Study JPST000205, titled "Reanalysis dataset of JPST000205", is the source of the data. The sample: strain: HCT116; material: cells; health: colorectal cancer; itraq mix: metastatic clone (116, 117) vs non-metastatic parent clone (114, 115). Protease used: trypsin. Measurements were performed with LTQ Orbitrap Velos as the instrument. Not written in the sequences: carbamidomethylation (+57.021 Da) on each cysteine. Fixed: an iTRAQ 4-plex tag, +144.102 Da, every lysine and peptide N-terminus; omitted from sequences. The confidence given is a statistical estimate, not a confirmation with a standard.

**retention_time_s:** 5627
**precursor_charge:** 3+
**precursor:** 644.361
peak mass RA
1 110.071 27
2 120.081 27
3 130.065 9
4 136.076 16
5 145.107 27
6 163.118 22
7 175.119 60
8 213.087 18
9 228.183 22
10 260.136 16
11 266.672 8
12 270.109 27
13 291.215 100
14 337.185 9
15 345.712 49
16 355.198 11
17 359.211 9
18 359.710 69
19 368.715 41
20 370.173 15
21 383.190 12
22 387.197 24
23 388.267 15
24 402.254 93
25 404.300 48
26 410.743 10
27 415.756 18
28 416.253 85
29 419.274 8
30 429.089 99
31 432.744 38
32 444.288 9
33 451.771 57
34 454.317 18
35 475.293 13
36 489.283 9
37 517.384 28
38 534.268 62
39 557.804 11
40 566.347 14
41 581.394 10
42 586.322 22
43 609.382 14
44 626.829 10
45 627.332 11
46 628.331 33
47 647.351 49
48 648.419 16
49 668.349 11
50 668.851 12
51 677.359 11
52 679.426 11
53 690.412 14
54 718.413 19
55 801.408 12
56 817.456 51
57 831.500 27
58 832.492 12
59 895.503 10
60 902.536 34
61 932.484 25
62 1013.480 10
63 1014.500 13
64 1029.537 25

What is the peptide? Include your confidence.
DKWLAPDGLIFPDR
Estimated probability: 99%

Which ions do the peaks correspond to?
b4++: 416.253
b3++: 359.710
y4: 534.268
y1: 175.119
b5++: 451.771
y7: 817.456
y5: 647.351
b5: 902.536
immonium F: 120.081
b4: 831.500
int(PDG): 270.109
y9: 1029.537
y8: 932.484
y3: 387.197
b8++: 586.322
b3: 718.413
int(PD): 213.087
b1: 260.136
y3-NH3: 370.173
a3: 690.412
int(PDGL): 383.190
b2++: 266.672

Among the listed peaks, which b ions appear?
b1, b2, b3, b4, b5 and b8.

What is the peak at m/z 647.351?
Ion y5 is the peak at m/z 647.351: the last 5 residues (IFPDR), charge 1+.

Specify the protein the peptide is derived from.
Protein arginine N-methyltransferase 1 (PRMT1, Q99873), residues 182 to 195.